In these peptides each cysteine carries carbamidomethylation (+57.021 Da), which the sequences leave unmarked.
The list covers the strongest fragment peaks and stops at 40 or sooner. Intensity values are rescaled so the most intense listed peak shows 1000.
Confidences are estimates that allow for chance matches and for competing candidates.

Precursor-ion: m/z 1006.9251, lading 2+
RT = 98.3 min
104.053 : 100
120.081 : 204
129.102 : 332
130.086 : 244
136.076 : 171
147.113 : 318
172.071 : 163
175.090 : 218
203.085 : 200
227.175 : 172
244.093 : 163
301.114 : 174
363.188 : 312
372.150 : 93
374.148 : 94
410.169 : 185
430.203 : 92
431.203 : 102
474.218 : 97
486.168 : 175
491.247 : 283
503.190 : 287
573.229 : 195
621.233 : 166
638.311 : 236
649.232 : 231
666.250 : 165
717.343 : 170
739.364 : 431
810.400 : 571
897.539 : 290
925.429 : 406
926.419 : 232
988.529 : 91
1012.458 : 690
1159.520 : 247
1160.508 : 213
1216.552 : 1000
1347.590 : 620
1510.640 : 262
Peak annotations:
y1: 147.11
y3: 363.19
y4: 491.25
y5: 638.31
y6: 739.36
y7: 810.40
y8: 925.43
y9: 1012.46
y10: 1159.52
y11: 1216.55
y12: 1347.59
y13: 1510.64
b2: 203.09
b4: 374.15
b5: 503.19
b6: 666.25
y1-H2O: 129.10
y1-NH3: 130.09
y4-NH3: 474.22
b5-NH3: 486.17
b6-NH3: 649.23
a2: 175.09
int(GN): 172.07
int(NE): 244.09
int(GNE): 301.11
int(AGNE): 372.15
M immonium: 104.05
F immonium: 120.08
Y immonium: 136.08
First choice: MAGNEYMGFSN(deam)ATFQSEK (0.99)
PTMs: deamidation on N11
Elemental formula: C86H125N21O31S2
Matched intensity: 82%
Bonds covered: 14 of 17
Species: Homo sapiens
Order taken from the database: M1-A2, G3-N4, S16-E17

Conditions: The specimen is from Homo sapiens. Sample details: method: Q Exactive, LC-MS/MS. Digestion: trypsin. Fragmentation was done with HCD.